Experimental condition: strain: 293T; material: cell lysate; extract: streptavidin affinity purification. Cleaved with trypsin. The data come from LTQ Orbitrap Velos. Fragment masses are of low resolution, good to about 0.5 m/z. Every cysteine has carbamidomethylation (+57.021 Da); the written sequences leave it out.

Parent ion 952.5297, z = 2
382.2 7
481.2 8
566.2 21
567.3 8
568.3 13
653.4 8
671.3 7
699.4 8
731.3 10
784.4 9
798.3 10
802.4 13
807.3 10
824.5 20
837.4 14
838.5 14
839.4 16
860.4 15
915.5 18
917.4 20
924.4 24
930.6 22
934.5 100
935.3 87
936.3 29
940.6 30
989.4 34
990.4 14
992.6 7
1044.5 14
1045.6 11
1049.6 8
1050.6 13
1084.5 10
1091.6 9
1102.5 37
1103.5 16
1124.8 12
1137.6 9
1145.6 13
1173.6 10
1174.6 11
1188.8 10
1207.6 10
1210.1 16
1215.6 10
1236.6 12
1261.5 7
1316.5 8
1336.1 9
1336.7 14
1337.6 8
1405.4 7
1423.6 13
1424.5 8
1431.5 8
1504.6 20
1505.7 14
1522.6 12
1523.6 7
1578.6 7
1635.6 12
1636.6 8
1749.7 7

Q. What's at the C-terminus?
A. Lysine, written K.

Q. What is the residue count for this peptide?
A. Residues: 16.

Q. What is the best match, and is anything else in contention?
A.
1) IVLFDTLLEEYSVLNK[Label:13C(6)15N(2)] (confidence 0.99)

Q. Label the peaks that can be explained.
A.
* 382.2 = y3
* 481.2 = y4
* 568.3 = y5
* 671.3 = b6-H2O
* 731.3 = y6
* 784.4 = b7-H2O
* 802.4 = b7
* 837.4 = y14-H2O++
* 860.4 = y7
* 915.5 = b8
* 989.4 = y8
* 990.4 = y8 13C
* 1044.5 = b9
* 1045.6 = b9 13C
* 1084.5 = y9-H2O
* 1102.5 = y9
* 1103.5 = y9 13C
* 1173.6 = b10
* 1215.6 = y10
* 1316.5 = y11
* 1336.7 = b11
* 1337.6 = b11 13C
* 1423.6 = b12
* 1424.5 = b12 13C
* 1431.5 = y12
* 1578.6 = y13
* 1749.7 = b15